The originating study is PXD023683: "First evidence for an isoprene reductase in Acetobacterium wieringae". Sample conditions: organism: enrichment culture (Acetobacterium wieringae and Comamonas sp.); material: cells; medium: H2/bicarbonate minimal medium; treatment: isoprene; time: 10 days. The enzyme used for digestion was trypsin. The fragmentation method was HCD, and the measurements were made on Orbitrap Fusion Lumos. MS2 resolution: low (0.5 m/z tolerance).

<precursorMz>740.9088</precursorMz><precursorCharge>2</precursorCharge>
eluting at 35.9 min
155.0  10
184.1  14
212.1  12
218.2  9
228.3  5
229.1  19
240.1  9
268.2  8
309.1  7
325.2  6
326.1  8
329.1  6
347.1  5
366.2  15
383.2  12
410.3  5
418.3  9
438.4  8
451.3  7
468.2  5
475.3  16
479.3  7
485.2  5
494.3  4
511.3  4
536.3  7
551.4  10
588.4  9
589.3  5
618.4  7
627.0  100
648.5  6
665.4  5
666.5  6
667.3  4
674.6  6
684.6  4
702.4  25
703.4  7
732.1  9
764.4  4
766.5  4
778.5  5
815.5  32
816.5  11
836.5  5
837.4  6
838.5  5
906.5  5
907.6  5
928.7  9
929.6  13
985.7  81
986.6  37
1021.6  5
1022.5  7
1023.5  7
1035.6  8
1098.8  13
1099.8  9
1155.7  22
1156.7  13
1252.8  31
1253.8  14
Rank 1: NNPGIGLINIGAEAK
Match confidence: 99%
Other candidates: none
Elemental formula: C64H109N19O21 | Calculated monoisotopic mass: 1479.8045 Da | Matched intensity: 75% | Cleavages seen: 12 of 14 | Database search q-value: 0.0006
Fragment annotation:
212.1  b2-NH3
218.2  y2
229.1  b2
309.1  b3-NH3
326.1  b3
329.1  y3-H2O
347.1  y3
366.2  b4-NH3
383.2  b4
418.3  y4
475.3  y5
479.3  b5-NH3
536.3  b6-NH3
588.4  y6
589.3  y6 isotope
627.0  y13++
648.5  b7-H2O
666.5  b7
702.4  y7
703.4  y7 isotope
732.1  p-H2O++
815.5  y8
816.5  y8 isotope
928.7  y9
985.7  y10
986.6  y10 isotope
1035.6  a11
1098.8  y11
1099.8  y11 isotope
1155.7  y12
1156.7  y12 isotope
1252.8  y13
1253.8  y13 isotope